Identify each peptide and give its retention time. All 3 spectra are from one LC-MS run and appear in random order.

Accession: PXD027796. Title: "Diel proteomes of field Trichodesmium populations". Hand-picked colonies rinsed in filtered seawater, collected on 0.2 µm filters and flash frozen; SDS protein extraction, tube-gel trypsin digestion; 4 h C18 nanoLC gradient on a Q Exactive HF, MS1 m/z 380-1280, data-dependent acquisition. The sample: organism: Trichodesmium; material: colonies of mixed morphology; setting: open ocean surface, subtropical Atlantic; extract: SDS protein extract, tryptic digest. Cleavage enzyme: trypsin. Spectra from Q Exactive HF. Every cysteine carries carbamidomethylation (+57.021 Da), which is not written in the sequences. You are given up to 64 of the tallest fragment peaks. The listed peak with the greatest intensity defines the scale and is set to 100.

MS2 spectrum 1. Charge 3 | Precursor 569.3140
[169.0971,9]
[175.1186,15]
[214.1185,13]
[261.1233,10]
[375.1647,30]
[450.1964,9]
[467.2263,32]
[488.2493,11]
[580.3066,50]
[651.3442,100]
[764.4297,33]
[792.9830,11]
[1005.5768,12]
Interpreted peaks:
175.1186	y1
467.2263	y3
580.3066	y4
651.3442	y5
764.4297	y6
1005.5768	y9
214.1185	b2
450.1964	y3-NH3
261.1233	internal-PY
375.1647	internal-NPY
488.2493	internal-PYNL
Putative peptide: VNPYNLGALIALYER
Match probability: 99%
Next best: none
RT: 198.7 min

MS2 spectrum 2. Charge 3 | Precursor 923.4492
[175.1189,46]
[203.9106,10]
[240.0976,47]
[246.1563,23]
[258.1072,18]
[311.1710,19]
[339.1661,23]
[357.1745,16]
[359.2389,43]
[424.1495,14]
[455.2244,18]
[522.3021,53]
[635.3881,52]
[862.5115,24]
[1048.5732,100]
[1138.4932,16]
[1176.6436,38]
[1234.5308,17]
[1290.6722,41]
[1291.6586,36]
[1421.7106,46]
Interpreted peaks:
175.1189	y1
246.1563	y2
359.2389	y3
522.3021	y4
635.3881	y5
862.5115	y7
1048.5732	y9
1176.6436	y10
1290.6722	y11
1421.7106	y12
258.1072	b2
357.1745	b3
1234.5308	b12
240.0976	b2-H2O
339.1661	b3-H2O
424.1495	internal-FEM(+15.99)
455.2244	internal-PTGGAA
Putative peptide: EQVFEM(+15.99)PTGGAAIMNQGENLLYLAR
Match probability: 99%
Next best: none
RT: 191.3 min

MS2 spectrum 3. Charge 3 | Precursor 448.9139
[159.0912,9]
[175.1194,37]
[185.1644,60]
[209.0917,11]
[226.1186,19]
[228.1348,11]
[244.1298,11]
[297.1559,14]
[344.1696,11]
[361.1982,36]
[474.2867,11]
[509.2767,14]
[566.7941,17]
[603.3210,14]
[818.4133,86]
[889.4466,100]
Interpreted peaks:
175.1194	y1
361.1982	y2
474.2867	y3
603.3210	y4
818.4133	y6
889.4466	y7
509.2767	y8^2
566.7941	y9^2
344.1696	y2-NH3
185.1644	a2
244.1298	internal-DK
159.0912	W immonium
Putative peptide: IVDKASQELWR
Match probability: 99%
Next best: none
RT: 89.6 min